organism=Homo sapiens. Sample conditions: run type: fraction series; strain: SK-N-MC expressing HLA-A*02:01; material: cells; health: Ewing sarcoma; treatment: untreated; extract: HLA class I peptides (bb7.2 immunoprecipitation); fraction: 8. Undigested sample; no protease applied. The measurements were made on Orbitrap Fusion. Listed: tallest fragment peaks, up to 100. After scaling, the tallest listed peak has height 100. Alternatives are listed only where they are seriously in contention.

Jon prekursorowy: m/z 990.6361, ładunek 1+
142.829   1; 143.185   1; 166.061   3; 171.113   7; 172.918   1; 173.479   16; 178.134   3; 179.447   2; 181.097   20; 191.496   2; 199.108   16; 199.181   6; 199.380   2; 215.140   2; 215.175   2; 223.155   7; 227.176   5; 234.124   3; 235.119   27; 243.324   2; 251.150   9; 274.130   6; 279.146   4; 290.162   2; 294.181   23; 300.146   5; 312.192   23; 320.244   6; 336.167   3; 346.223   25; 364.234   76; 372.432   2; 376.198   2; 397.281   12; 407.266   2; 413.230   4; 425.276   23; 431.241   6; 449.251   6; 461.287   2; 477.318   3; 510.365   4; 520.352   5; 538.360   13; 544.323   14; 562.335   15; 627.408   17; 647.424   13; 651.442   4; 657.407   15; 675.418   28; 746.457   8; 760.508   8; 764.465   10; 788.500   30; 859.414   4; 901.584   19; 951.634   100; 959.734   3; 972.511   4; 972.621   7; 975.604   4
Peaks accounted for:
199.18,a2
227.18,b2
294.18,PTI-H2O internal
312.19,PTI internal
336.17,HPT internal
364.23,b3
425.28,PTII internal
449.25,LHPT internal
461.29,b4
538.36,PTIIL internal
544.32,b5-H2O
562.34,b5
627.41,y6
647.42,a6
657.41,b6-H2O
675.42,b6
746.46,y7-H2O
760.51,a7
764.47,y7
788.50,b7
901.58,b8
972.62,parent-H2O
Proposed peptide: LLHPTIILA, probability 0.99
Monoisotopic mass: 989.6274 Da | Cleavages seen: 7 of 8 | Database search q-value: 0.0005 | Protein match: Collagen alpha-1(III) chain (COL3A1, P02461) | Protein's organism: Homo sapiens | Precursor neutral mass: 989.629 Da